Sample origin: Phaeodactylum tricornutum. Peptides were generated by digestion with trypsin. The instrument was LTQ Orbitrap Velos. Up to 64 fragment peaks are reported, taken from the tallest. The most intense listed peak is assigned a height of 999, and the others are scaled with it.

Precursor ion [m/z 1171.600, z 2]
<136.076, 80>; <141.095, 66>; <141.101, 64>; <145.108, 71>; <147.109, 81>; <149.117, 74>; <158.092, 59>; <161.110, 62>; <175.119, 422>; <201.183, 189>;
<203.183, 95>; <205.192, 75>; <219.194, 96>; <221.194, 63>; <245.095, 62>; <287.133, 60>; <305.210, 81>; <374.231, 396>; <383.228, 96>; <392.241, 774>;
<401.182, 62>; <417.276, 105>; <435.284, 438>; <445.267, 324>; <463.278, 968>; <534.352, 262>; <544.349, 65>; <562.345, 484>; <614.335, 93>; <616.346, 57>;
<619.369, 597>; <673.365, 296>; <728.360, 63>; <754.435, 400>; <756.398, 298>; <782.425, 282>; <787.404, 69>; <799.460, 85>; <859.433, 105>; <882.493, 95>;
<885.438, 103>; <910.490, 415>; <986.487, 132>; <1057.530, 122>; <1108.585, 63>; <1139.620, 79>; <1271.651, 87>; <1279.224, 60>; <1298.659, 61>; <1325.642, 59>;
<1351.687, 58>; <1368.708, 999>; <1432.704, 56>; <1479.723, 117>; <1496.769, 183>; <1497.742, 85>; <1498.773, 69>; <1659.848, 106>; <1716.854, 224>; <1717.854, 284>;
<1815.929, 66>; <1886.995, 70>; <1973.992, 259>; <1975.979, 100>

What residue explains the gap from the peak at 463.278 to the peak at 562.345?
Spacing 99.067 -> valine (V), residue mass 99.068.

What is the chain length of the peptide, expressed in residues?
Residues: 19.

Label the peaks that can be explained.
175.119 -> y1; 616.346 -> y5; 673.365 -> y6; 1432.704 -> y13; 392.241 -> b1; 463.278 -> b2; 562.345 -> b3; 619.369 -> b4; 782.425 -> b5; 910.490 -> b6; 1108.585 -> b8; 158.092 -> y1-NH3; 287.133 -> y2-NH3; 756.398 -> y7-CH4SO; 885.438 -> y8-CH4SO; 986.487 -> y9-CH4SO; 1057.530 -> y10-CH4SO; 1271.651 -> y12-CH4SO; 1368.708 -> y13-CH4SO; 1496.769 -> y14-CH4SO; 1716.854 -> y16-CH4SO; 445.267 -> b2-H2O; 544.349 -> b3-H2O; 435.284 -> a2; 534.352 -> a3; 754.435 -> a5; 882.493 -> a6; 383.228 -> int(PTLA); 136.076 -> immonium Y; 305.210 -> whole tag; 1717.854 -> y16-CH4SO 13C

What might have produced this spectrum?
- [iTRAQ8plex]-SAVGYQPTLATEM[Oxidation]GALQER (prob. 98%)

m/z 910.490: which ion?
m/z 910.490: b6, the first 6 residues (SAVGYQ), charge 1+.

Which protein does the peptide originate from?
ATP synthase subunit beta, chloroplastic (atpB, A0T0D2), residues 278 to 296.

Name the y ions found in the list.
y1, y5, y6 and y13.